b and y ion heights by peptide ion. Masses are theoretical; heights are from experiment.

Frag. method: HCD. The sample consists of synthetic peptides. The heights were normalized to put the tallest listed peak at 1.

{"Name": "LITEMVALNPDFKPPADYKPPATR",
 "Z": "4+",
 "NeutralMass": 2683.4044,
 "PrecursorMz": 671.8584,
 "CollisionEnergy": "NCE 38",
 "peaks": [[175.119, 0.09, "y1"], [222.632, 0.02, "y4++"], [227.175, 0.46, "b2"], [271.158, 0.27, "y5++"], [276.167, 0.30, "y2"], [328.223, 0.09, "b3"], [335.206, 0.03, "y6++"], [347.204, 0.02, "y3"], [416.737, 0.03, "y7++"], [444.257, 0.19, "y4"], [457.266, 0.04, "b4"], [509.769, 0.01, "y9++"], [534.947, 0.01, "y14+++"], [541.309, 1.00, "y5"], [558.296, 0.14, "y10++"], [567.298, 0.08, "y15+++"], [588.306, 0.02, "b5"], [605.313, 0.02, "y16+++"], [606.822, 0.90, "y11++"], [669.404, 0.06, "y6"], [670.870, 0.06, "y12++"], [687.375, 0.01, "b6"], [744.404, 0.07, "y13++"], [758.412, 0.01, "b7"], [801.917, 0.02, "y14++"], [832.468, 0.19, "y7"], [850.444, 0.17, "y15++"], [907.465, 0.07, "y16++"], [947.495, 0.04, "y8"], [964.007, 0.02, "y17++"], [999.526, 0.05, "y18++"], [1018.532, 0.03, "y9"], [1049.060, 0.01, "y19++"], [1115.584, 0.16, "y10"], [1197.618, 0.01, "b11"], [1212.637, 0.78, "y11"], [1340.732, 0.04, "y12"], [1487.801, 0.02, "y13"], [1602.828, 0.01, "y14"], [1699.880, 0.02, "y15"]]}

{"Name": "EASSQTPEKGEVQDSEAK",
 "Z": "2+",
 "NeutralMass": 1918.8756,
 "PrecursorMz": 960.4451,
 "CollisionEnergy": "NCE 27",
 "peaks": [[147.113, 0.06, "y1"], [201.087, 0.03, "b2"], [218.150, 0.21, "y2"], [288.119, 0.04, "b3"], [347.193, 0.05, "y3"], [434.225, 0.32, "y4"], [503.210, 0.07, "b5"], [549.251, 0.09, "y5"], [604.257, 0.17, "b6"], [658.820, 0.11, "y12++"], [677.310, 0.13, "y6"], [686.323, 0.03, "b13++"], [709.344, 0.07, "y13++"], [743.836, 0.04, "b14++"], [773.373, 0.07, "y14++"], [776.378, 0.08, "y7"], [816.889, 0.20, "y15++"], [830.353, 0.04, "b8"], [851.874, 0.10, "b16++"], [860.405, 0.38, "y16++"], [887.392, 0.04, "b17++"], [895.924, 0.20, "y17++"], [958.448, 0.05, "b9"], [962.443, 0.23, "y9"], [1090.537, 0.13, "y10"], [1144.512, 0.10, "b11"], [1219.580, 0.04, "y11"], [1243.580, 0.09, "b12"], [1316.633, 1.00, "y12"], [1371.639, 0.06, "b13"], [1417.681, 0.31, "y13"], [1486.666, 0.23, "b14"], [1545.739, 0.04, "y14"], [1632.771, 0.03, "y15"], [1702.740, 0.13, "b16"], [1773.777, 0.07, "b17"]]}

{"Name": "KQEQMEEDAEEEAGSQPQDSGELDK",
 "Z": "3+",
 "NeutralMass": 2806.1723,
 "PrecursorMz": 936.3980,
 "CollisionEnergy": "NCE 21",
 "peaks": [[147.113, 0.02, "y1"], [262.140, 0.08, "y2"], [375.224, 0.08, "y3"], [386.203, 0.01, "b3"], [494.733, 0.40, "y9++"], [504.266, 0.02, "y4"], [514.262, 0.02, "b4"], [545.229, 0.01, "b9++"], [558.762, 0.04, "y10++"], [561.288, 0.04, "y5"], [602.278, 0.03, "y11++"], [609.751, 0.05, "b10++"], [630.789, 0.05, "y12++"], [645.302, 0.04, "b5"], [648.320, 0.07, "y6"], [666.307, 0.07, "y13++"], [674.272, 0.08, "b11++"], [738.793, 0.20, "b12++"], [763.347, 0.07, "y7"], [774.312, 0.24, "b13++"], [795.350, 0.03, "y15++"], [802.823, 0.13, "b14++"], [846.339, 0.15, "b15++"], [891.405, 0.02, "y8"], [903.388, 0.05, "b7"], [910.368, 0.26, "b16++"], [988.458, 1.00, "y9"], [1018.415, 0.04, "b8"], [1022.924, 0.02, "b18++"], [1080.437, 0.02, "b19++"], [1089.452, 0.05, "b9"], [1116.517, 0.08, "y10"], [1203.549, 0.06, "y11"], [1216.985, 0.03, "b22++"], [1218.494, 0.10, "b10"], [1260.570, 0.18, "y12"], [1331.041, 0.02, "b24++"], [1331.607, 0.06, "y13"], [1347.537, 0.04, "b11"], [1460.650, 0.02, "y14"], [1476.579, 0.07, "b12"], [1547.617, 0.04, "b13"], [1604.638, 0.03, "b14"], [1691.670, 0.02, "b15"], [1819.729, 0.04, "b16"]]}

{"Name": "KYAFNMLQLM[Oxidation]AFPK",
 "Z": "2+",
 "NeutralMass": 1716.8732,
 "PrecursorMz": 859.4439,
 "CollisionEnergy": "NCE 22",
 "peaks": [[147.113, 0.04, "y1"], [244.166, 1.00, "y2"], [292.166, 0.07, "b2"], [363.203, 0.08, "b3"], [391.234, 0.06, "y3"], [462.271, 0.06, "y4"], [510.271, 0.09, "b4"], [609.307, 0.05, "y5"], [664.331, 0.07, "b11++"], [722.391, 0.07, "y6"], [755.354, 0.16, "b6"], [795.396, 0.23, "y13++"], [850.449, 0.71, "y7"], [868.439, 0.15, "b7"], [963.533, 0.19, "y8"], [1094.574, 0.07, "y9"], [1208.617, 0.25, "y10"], [1327.654, 0.06, "b11"], [1355.685, 0.08, "y11"], [1426.722, 0.15, "y12"], [1474.722, 0.31, "b12"]]}